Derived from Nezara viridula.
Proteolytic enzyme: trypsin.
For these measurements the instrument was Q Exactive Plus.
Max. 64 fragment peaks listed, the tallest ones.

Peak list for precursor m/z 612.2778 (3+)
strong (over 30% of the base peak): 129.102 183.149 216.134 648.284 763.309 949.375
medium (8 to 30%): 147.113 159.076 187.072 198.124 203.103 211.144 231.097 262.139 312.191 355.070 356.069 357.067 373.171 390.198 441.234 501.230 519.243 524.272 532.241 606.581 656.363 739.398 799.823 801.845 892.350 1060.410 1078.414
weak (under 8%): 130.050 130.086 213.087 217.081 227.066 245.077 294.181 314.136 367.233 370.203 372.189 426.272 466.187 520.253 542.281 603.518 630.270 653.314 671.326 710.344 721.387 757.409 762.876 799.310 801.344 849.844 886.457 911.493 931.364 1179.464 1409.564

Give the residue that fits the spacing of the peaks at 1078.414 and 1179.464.
The distance between the peaks is 101.050, which fits the residue mass of threonine (T), 101.048.

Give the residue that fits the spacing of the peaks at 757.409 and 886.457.
The peaks are 129.048 apart, matching glutamate (E) with residue mass 129.043.

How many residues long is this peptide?
16 residues in total.

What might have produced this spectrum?
SKPITETEGEDEEQDK
Est. probability: 99%

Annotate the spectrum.
147.113: y1; 262.139: y2; 390.198: y3; 519.243: y4; 648.284: y5; 763.309: y6; 892.350: y7; 949.375: y8; 1078.414: y9; 1179.464: y10; 1409.564: y12; 216.134: b2; 426.272: b4; 656.363: b6; 757.409: b7; 886.457: b8; 129.102: y1-H2O; 130.086: y1-NH3; 372.189: y3-H2O; 373.171: y3-NH3; 501.230: y4-H2O; 630.270: y5-H2O; 931.364: y8-H2O; 466.187: y8-H2O^2; 1060.410: y9-H2O; 801.344: y14-H2O^2; 801.845: y14-NH3^2; 198.124: b2-H2O; 739.398: b7-H2O; 370.203: b7-H2O^2; 159.076: int. EG-CO; 183.149: int. PI-CO; 187.072: int. EG; 203.103: int. TE-CO; 211.144: int. PI; 213.087: int. TE-H2O; 217.081: int. ED-CO; 227.066: int. ED-H2O; 231.097: int. TE; 245.077: int. ED; 294.181: int. PIT-H2O; 312.191: int. PIT; 441.234: int. PITE; 542.281: int. PITET; 671.326: int. PITETE

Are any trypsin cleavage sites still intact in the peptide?
None present.